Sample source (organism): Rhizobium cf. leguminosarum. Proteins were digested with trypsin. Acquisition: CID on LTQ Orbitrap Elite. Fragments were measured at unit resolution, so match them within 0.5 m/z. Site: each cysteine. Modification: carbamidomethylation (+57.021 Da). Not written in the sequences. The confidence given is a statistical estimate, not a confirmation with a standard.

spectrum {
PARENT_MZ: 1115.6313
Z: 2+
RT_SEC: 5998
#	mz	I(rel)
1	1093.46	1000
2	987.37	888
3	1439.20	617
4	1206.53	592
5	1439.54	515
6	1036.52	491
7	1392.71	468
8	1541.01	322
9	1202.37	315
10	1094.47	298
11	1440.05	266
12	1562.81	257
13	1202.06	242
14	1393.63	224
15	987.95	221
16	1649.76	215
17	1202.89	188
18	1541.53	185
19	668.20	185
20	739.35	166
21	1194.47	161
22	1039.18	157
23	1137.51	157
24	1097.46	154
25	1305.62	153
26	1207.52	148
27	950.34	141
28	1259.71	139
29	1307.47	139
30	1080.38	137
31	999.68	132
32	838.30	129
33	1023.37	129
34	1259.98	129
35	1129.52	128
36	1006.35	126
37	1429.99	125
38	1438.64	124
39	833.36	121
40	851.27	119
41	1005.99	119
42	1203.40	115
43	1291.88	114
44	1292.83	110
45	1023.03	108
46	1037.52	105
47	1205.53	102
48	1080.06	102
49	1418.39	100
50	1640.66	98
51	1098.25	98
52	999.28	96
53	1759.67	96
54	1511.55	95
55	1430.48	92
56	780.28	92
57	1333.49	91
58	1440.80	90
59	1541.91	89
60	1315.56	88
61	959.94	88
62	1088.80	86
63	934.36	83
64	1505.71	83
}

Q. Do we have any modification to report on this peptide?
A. None.

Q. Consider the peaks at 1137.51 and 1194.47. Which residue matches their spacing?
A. It works out to 56.96, which fits glycine (G) (residue mass 57.02).

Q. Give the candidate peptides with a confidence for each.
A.
- NAAPQVSGISVLGPAEAPLALVR (prob. 99%)

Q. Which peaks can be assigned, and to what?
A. {"b7": 668.20, "y7": 739.35, "b9": 838.30, "y20++": 987.37, "b11-H2O": 1006.35, "y21++": 1023.03, "y10": 1036.52, "y10 M+1": 1037.52, "y11": 1093.46, "y11 M+1": 1094.47, "b12": 1137.51, "b13": 1194.47, "y12": 1206.53, "y12 M+1": 1207.52, "y13": 1305.62, "y14": 1392.71, "y14 M+1": 1393.63, "y15": 1505.71, "y16": 1562.81, "y17": 1649.76}

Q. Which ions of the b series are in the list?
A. b7, b9, b12 and b13.